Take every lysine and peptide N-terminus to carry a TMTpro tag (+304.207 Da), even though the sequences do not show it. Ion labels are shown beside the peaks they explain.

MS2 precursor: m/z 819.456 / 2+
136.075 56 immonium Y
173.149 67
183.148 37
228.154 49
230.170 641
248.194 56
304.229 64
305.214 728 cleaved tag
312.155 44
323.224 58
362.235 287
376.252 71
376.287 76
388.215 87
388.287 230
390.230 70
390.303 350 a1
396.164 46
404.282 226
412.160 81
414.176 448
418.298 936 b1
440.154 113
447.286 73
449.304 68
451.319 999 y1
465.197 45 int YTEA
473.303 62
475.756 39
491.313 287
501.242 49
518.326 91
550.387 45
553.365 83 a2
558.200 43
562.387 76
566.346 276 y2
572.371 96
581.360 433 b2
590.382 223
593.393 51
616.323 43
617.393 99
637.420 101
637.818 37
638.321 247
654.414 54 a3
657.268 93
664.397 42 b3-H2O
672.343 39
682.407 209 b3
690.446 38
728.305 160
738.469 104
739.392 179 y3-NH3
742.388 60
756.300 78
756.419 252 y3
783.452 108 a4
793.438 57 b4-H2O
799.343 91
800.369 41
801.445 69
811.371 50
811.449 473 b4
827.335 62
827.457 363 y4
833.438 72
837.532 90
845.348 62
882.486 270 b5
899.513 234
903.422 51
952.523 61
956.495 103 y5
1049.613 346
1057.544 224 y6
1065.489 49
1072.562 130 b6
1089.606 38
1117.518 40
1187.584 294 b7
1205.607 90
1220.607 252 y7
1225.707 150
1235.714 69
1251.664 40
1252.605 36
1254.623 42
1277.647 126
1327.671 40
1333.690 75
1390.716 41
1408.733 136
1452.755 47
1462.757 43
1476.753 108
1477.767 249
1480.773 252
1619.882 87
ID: LYTEAW(kyn)DK - good
Chemical formula: C63[13C]14H118N12[15N]4O22 | Theoretical neutral mass: 1636.8958 Da | Cleavages seen: 7 of 7 | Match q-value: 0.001 | Protein: Nebulin (Neb, A0A571BF58) | Organism: Mus musculus

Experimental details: Organism(s): Mus musculus. Recorded for this sample: strain: C57BL/6J; genotype: wild type; mixed in run: ages 6, 15, 24 and 30 months. The digest was prepared with trypsin. Recorded on Orbitrap Fusion Lumos.